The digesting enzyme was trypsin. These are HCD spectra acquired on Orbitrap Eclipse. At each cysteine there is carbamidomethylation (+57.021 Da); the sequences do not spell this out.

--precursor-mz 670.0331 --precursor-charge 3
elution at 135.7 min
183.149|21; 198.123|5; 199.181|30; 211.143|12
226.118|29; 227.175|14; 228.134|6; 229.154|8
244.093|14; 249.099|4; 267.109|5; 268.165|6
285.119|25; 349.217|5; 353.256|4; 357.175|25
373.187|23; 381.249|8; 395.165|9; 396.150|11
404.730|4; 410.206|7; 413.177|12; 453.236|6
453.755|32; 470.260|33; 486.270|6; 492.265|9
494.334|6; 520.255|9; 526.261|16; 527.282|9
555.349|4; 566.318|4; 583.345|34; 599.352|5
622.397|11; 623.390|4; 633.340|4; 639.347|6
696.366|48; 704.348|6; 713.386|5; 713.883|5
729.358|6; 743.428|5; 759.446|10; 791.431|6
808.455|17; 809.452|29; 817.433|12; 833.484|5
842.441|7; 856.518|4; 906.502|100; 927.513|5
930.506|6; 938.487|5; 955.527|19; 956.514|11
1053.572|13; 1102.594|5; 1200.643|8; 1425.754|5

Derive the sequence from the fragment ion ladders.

The uncharged mass of the precursor at m/z 670.0331 (3+) is 2007.077 Da.

Start at 19.018 (water plus a proton) and follow the y series from the C-terminus:
y2 285.119: +266.101 = a gap that could be E + H
y3 413.177: +128.058 = Q
y4 526.261: +113.084 = L/I
y5 639.347: +113.086 = L/I
y6 696.366: +57.019 = G
y7 809.452: +113.086 = L/I
y8 906.502: +97.050 = P
y9 1053.572: +147.070 = F
y10 1200.643: +147.071 = F
y12 1425.754: +225.111 = a gap that could be P + Q
Step from the final y ion to the whole peptide (MH+): 582.33 = a gap (residues unknown)

Here is the b series, read from the N-terminus and starting from a proton (1.007):
b2 227.175: +226.168 = tentatively L/I + L/I
b4 470.260: +243.085 = a gap that could be D + Q, or E + N, or G + W
b5 583.345: +113.085 = L/I
b7 808.455: +225.110 = a gap that could be P + Q
b8 955.527: +147.072 = F
b9 1102.594: +147.067 = F

What the steps support is (226.168 Da)(243.085 Da)L(225.110 Da)FFPLGLLQ(266.101 Da); they leave the rest open. Mass does not tell L from I, so L stands for either.

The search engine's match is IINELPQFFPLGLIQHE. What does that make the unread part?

II accounts for the 226.168 gap (calc. 226.168).
NE accounts for the 243.085 gap (calc. 243.086).
PQ accounts for the 225.110 gap (calc. 225.111).
HE accounts for the 266.101 gap (calc. 266.102).
Total: 2007.083 Da calculated, 2007.077 Da from the precursor.

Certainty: 0.99
What each peak is: {"285.12": "y2", "413.18": "y3", "526.26": "y4", "639.35": "y5", "696.37": "y6", "809.45": "y7", "906.50": "y8", "453.76": "y8 2+", "1053.57": "y9", "1200.64": "y10", "1425.75": "y12", "713.39": "y12 2+", "227.18": "b2", "470.26": "b4", "583.35": "b5", "808.46": "b7", "955.53": "b8", "1102.59": "b9", "267.11": "y2-H2O", "395.17": "y3-H2O", "396.15": "y3-NH3", "453.24": "b4-NH3", "566.32": "b5-NH3", "791.43": "b7-NH3", "199.18": "a2", "555.35": "a5", "183.15": "internal LP-CO", "198.12": "internal PQ-CO", "211.14": "internal LP", "226.12": "internal PQ", "228.13": "internal IN", "244.09": "internal NE", "268.17": "internal PLG", "357.18": "internal INE", "373.19": "internal PQF", "381.25": "internal PLGL", "486.27": "internal LPQF", "494.33": "internal PLGLI", "520.26": "internal PQFF", "713.88": "y12 2+ iso1"}